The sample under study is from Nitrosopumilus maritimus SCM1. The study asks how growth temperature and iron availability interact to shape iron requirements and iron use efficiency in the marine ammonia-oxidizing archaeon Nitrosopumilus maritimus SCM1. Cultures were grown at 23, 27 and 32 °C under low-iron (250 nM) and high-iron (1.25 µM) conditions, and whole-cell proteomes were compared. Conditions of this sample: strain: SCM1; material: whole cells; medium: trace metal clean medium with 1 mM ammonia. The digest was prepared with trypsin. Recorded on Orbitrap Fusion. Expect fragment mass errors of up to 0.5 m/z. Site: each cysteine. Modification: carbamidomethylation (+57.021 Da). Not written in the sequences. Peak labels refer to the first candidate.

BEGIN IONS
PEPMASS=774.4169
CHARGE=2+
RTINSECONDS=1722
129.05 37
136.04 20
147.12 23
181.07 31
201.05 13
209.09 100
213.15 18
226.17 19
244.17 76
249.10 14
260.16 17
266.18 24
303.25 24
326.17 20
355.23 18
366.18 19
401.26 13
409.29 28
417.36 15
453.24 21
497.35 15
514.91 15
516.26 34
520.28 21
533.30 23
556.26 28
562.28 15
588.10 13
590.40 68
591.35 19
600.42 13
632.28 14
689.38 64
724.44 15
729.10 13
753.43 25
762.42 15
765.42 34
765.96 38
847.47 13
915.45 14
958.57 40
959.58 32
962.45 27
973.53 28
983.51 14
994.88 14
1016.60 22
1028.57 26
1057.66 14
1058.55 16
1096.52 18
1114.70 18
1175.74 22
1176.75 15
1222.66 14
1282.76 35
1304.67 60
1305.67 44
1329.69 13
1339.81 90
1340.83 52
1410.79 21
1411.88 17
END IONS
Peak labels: y1 = 147.12, y2 = 244.17, y4 = 520.28, y6 = 762.42, y8 = 958.57, y9 = 1057.66, y10 = 1114.70, y12 = 1282.76, y13 = 1339.81, y14 = 1410.79, b2 = 209.09, b3 = 266.18, b7 = 590.40, b10 = 915.45, b11 = 1028.57, b11^2 = 514.91, b12 = 1175.74, b13 = 1304.67, y1-H2O = 129.05, y2-H2O = 226.17, y3-H2O = 355.23, a2 = 181.07, prec-H2O^2 = 765.42, b7 13C = 591.35, b12 13C = 1176.75, b13 13C = 1305.67, y13 13C = 1340.83, y14 13C = 1411.88
Peptide: HAGPAGVPVEIFEPK (confidence 0.99)
Molecular formula: C72H110N18O20; Theoretical neutral mass: 1546.8144 Da; Error: +3.1 ppm; Organism: Nitrosopumilus maritimus